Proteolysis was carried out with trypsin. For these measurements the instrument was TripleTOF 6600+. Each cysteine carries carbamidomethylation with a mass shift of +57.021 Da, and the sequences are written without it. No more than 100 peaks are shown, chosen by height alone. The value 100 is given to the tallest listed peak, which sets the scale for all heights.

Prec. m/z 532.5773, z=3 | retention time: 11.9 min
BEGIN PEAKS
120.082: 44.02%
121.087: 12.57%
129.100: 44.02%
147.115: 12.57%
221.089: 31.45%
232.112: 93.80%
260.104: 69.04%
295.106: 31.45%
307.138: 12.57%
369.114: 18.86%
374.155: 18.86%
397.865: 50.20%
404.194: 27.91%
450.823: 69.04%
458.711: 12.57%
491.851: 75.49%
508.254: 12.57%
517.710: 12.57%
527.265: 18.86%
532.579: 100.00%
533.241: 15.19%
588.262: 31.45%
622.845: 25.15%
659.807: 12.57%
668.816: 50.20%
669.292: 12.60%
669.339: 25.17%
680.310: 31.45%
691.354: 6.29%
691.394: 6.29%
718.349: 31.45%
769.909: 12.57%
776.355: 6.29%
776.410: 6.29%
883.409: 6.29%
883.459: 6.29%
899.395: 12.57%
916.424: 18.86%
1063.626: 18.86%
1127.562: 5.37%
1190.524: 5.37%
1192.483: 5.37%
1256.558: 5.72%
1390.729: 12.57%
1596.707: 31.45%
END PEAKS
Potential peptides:
* CVNVKGEEFEPCK (near certain)
Calculated monoisotopic mass: 1594.7120 Da
Precursor mass error: -1.2 ppm
Bond coverage: 7 of 12
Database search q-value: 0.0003
Neutral mass: 1594.710 Da
Stretches of unproven order: V4-E8, F9-E10
What each peak is:
532.579: parent^3+
232.112: a(2)
260.104: b(2)
668.816: y(11)^2+
120.082: F immonium
588.262: b(10)-NH3^2+
680.310: y(5)
718.349: y(12)^2+
404.194: y(3)
374.155: b(3)
916.424: b(8)
147.115: y(1)
307.138: y(2)
458.711: b(8)^2+
659.807: y(11)-H2O^2+
899.395: b(8)-NH3